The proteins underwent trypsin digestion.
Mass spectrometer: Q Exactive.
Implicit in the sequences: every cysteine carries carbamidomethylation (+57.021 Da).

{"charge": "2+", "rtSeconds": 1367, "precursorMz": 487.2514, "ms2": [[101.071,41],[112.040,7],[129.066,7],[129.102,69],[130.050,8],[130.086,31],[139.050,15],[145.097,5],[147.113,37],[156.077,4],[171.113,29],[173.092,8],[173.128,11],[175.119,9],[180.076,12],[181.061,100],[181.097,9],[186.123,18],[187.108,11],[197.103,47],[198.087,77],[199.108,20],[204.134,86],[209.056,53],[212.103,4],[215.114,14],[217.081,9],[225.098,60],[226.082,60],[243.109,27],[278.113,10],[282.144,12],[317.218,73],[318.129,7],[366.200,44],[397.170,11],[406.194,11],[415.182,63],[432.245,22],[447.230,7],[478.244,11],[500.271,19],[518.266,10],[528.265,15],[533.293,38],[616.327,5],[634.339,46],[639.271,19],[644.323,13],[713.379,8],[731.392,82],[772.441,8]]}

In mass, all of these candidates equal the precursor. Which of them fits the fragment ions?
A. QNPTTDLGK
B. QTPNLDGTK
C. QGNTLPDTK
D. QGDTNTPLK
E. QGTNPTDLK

Pick A, QNPTTDLGK. b and y ions matched: 9 for A, 2 for B, 1 for C, 1 for D and 1 for E.

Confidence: 0.99
Peak assignments: 147.113 [y1], 204.134 [y2], 317.218 [y3], 432.245 [y4], 533.293 [y5], 634.339 [y6], 731.392 [y7], 366.200 [y7^2], 243.109 [b2], 129.102 [y1-H2O], 130.086 [y1-NH3], 186.123 [y2-H2O], 187.108 [y2-NH3], 616.327 [y6-H2O], 713.379 [y7-H2O], 225.098 [b2-H2O], 226.082 [b2-NH3], 639.271 [b6-H2O], 101.071 [a1], 215.114 [a2], 478.244 [prec-H2O^2], 171.113 [int(LG)], 181.097 [int(PT-H2O)], 199.108 [int(PT)], 212.103 [int(NP)], 217.081 [int(TD)], 318.129 [int(TTD)], 415.182 [int(PTTD)], 528.265 [int(PTTDL)]